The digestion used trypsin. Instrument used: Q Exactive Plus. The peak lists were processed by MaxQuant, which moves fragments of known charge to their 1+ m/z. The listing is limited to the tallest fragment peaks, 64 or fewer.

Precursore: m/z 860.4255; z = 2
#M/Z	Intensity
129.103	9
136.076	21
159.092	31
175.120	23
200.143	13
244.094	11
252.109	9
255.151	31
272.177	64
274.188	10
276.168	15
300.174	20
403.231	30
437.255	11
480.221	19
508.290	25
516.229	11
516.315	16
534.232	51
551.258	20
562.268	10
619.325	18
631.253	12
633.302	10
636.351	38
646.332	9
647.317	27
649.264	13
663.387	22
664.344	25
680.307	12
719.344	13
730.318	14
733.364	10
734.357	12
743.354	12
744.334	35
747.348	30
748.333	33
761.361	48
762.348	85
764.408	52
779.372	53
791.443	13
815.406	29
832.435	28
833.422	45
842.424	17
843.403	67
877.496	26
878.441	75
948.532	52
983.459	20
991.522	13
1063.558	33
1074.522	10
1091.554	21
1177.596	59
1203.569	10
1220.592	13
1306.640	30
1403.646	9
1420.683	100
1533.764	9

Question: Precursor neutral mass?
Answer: 1718.836 Da, which is the difference m/z − 1.00728 multiplied by 2.

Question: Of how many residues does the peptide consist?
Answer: Residues: 14.

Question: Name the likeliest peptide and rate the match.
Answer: WLNENDALQQAYVR
How sure: secure, 99%

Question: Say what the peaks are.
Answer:
m/z 175.120: y1
m/z 274.188: y2
m/z 437.255: y3
m/z 508.290: y4
m/z 636.351: y5
m/z 764.408: y6
m/z 877.496: y7
m/z 948.532: y8
m/z 1063.558: y9
m/z 1177.596: y10
m/z 1306.640: y11
m/z 1420.683: y12
m/z 1533.764: y13
m/z 300.174: b2
m/z 619.325: y5-NH3
m/z 1403.646: y12-NH3
m/z 272.177: a2
m/z 136.076: imm. Y
m/z 159.092: imm. W

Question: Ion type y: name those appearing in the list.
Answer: y1, y2, y3, y4, y5, y6, y7, y8, y9, y10, y11, y12 and y13.

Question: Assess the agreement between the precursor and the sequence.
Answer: The calculated m/z is 860.4261, so the error is -0.7 ppm.